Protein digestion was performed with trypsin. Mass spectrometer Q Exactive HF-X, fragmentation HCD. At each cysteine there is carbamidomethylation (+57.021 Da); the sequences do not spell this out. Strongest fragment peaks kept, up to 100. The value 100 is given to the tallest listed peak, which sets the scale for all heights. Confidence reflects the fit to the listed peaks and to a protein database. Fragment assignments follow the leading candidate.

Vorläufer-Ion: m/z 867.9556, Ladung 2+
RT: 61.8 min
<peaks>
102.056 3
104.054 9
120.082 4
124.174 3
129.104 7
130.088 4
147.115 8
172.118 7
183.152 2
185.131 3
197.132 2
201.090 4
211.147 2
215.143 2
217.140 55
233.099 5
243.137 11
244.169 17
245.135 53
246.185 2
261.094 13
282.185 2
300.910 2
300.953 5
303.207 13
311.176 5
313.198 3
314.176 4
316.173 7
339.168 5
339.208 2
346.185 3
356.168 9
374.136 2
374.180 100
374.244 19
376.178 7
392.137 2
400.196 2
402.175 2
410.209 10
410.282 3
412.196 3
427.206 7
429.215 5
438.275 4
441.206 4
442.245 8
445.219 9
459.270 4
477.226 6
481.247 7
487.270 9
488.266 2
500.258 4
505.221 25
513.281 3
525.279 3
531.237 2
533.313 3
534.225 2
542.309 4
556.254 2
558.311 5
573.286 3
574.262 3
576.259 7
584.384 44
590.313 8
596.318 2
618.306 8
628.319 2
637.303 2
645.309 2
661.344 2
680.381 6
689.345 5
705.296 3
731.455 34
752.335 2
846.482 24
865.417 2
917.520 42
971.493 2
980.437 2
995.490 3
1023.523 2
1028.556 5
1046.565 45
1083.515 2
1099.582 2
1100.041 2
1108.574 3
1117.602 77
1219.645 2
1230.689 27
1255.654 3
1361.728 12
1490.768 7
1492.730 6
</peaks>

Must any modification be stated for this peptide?
None to report.

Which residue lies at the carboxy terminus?
K, lysine.

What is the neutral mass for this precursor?
In daltons, 1733.897, from (m/z − 1.00728) × 2.

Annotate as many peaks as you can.
y1+ +K 147.115; y2+ +V 246.185; y3+ +G 303.207; y4+ +A 374.244; y6+ +PI 584.384; y7+ +F 731.455; y8+ +D 846.482; y9+ +A 917.520; y10+ +E 1046.565; y11+ +A 1117.602; y12+ +L 1230.689; y13+ +M 1361.728; y14+ +E 1490.768; b2+ +ML 245.135; b3+ +E 374.180; b4+ +M 505.221; b5+ +L 618.306; b6+ +A 689.345; y1-H2O+ 129.104; y1-NH3+ 130.088; y10-H2O+ 1028.556; y11-H2O+ 1099.582; b3-H2O+ 356.168; a2+ 217.140; a3+ 346.185; a4+ 477.226; a5+ 590.313; internal PI-CO 183.152; internal LA 185.131; internal AE 201.090; internal PI 211.147; internal LE-CO 215.143; internal EM-CO 233.099; internal LE 243.137; internal EM 261.094; internal PIA 282.185; internal LAE 314.176; internal MLA 316.173; internal PIAG 339.208; internal PIAGV 438.275; internal EMLA 445.219; E immonium 102.056; M immonium 104.054; F immonium 120.082

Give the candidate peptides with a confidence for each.
MLEMLAEADFPIAGVK
Match confidence: confident

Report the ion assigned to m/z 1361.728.
m/z: 1361.728 | Ion: y13+ | Description: the last 13 residues (MLAEADFPIAGVK), charge 1+

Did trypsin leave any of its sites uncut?
None present.